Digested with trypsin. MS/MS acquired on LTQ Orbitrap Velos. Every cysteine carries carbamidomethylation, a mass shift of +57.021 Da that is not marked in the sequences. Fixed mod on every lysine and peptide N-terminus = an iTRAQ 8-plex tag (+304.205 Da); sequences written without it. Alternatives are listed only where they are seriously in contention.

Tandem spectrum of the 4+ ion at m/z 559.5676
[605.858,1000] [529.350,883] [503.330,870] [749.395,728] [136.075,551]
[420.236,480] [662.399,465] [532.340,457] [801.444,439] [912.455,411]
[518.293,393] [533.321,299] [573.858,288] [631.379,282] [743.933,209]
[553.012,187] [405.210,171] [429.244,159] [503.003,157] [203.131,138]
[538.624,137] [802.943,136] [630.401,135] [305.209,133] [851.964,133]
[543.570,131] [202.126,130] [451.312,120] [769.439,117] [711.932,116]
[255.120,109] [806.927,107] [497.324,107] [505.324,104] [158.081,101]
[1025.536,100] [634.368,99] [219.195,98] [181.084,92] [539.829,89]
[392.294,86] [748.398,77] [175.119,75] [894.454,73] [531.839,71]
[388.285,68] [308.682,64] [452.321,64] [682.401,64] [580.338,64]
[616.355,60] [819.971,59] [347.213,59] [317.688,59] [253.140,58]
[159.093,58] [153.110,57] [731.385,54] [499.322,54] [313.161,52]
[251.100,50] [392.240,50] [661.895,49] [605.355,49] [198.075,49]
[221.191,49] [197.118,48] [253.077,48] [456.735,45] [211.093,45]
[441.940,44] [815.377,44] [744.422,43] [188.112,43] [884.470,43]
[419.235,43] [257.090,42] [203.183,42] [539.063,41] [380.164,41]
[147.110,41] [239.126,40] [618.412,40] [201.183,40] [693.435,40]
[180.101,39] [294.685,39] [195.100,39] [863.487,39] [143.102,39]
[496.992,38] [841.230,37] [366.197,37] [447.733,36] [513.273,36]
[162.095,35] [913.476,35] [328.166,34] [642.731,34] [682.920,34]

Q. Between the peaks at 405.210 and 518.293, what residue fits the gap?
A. It works out to 113.083, which fits leucine or isoleucine (L/I) (residue mass 113.084).

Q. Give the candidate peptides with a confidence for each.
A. {"DLTDYLM(+15.99)KILTER": "99%"}

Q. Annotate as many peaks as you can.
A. 605.858 [y7(2+)], 749.395 [b4], 136.075 [immonium Y], 420.236 [b1], 662.399 [y8(2+)], 532.340 [y6(2+)], 801.444 [y10(2+)], 912.455 [b5], 518.293 [y4], 533.321 [b2], 573.858 [y7-64(2+)], 631.379 [y5], 743.933 [y9(2+)], 405.210 [y3], 802.943 [b8(2+)], 630.401 [y8-64(2+)], 305.209 [whole tag], 851.964 [y11(2+)], 543.570 [p-64(4+)], 711.932 [y9-64(2+)], 505.324 [a2], 1025.536 [b6], 634.368 [b3], 175.119 [y1], 894.454 [b5-18], 580.338 [internal M(+15.99)K], 616.355 [b3-18], 819.971 [y11-64(2+)], 731.385 [b4-18], 392.240 [a1], 441.940 [y8(3+)]

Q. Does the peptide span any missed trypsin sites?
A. Count: 1. Location: after K8.